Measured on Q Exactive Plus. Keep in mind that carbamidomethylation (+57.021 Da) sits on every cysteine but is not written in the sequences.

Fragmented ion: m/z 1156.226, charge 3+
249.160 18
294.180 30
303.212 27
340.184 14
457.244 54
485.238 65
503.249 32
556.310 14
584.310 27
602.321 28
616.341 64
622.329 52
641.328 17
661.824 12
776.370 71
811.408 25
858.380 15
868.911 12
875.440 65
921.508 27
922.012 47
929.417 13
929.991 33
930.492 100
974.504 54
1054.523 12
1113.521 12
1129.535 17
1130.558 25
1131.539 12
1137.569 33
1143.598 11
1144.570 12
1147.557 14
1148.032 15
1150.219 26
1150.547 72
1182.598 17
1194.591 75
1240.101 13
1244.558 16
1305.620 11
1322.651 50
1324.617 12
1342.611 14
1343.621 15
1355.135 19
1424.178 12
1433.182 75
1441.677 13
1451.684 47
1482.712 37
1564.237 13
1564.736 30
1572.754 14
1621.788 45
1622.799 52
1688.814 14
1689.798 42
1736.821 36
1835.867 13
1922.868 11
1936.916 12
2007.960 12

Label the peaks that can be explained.
303.212 -> y2 +KR, 616.341 -> y5 +PSE, 776.370 -> y6 +C, 875.440 -> y7 +V, 974.504 -> y8 +V, 1137.569 -> y9 +Y, 1194.591 -> y10 +G, 1322.651 -> y11 +Q, 661.824 -> y11^2+, 1451.684 -> y12 +E, 1621.788 -> y14 +GL, 811.408 -> y14^2+, 1736.821 -> y15 +D, 868.911 -> y15^2+, 1835.867 -> y16 +V, 1936.916 -> y17 +T, 2007.960 -> y18 +A, 1182.598 -> y21^2+ +KEV, 1240.101 -> y22^2+ +D, 1355.135 -> y24^2+ +DD, 1433.182 -> y26^2+ +GV, 1482.712 -> y27^2+ +V, 1564.237 -> y28^2+ +Y, 340.184 -> b3 +EPL, 503.249 -> b4 +Y, 602.321 -> b5 +V, 1305.620 -> y11-NH3, 1424.178 -> y26-H2O^2+, 485.238 -> b4-H2O, 584.310 -> b5-H2O, 641.328 -> b6-H2O, 1342.611 -> b12-H2O, 1343.621 -> b12-NH3, 1441.677 -> b13-H2O, 1150.219 -> precursor-H2O^3+, 1150.547 -> precursor-NH3^3+, 1564.736 -> y28^2+ isotope, 1622.799 -> y14 isotope

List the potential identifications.
EPLYVGVDDDKEVATVDGLEQGYVVCPSEKR
Match probability: 0.99
Alternatives: nothing close